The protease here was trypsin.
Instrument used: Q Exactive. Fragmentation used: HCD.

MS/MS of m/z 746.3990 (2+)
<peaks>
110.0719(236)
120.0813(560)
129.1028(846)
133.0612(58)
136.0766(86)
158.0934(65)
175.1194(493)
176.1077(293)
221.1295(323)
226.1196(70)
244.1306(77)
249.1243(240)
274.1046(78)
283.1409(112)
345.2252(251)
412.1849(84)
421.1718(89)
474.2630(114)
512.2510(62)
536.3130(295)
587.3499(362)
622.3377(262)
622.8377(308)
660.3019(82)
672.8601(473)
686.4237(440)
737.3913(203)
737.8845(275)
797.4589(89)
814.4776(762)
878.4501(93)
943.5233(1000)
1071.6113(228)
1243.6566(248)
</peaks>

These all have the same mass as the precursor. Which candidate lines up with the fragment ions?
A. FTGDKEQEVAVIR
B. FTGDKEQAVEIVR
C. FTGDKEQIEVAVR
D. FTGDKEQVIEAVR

The answer is D.

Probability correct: 99%
Assigned peaks: 175.1194 = y1+, 345.2252 = y3+, 474.2630 = y4+, 587.3499 = y5+, 686.4237 = y6+, 814.4776 = y7+, 943.5233 = y8+, 1071.6113 = y9+, 536.3130 = y9++, 1243.6566 = y11+, 622.3377 = y11++, 672.8601 = y12++, 249.1243 = b2+, 421.1718 = b4+, 158.0934 = y1-NH3+, 797.4589 = y7-NH3+, 660.3019 = b6-H2O+, 221.1295 = a2+, 737.3913 = precursor-H2O++, 737.8845 = precursor-NH3++, 244.1306 = int DK, 274.1046 = int TGD, 120.0813 = F immonium, 622.8377 = y11++ isotope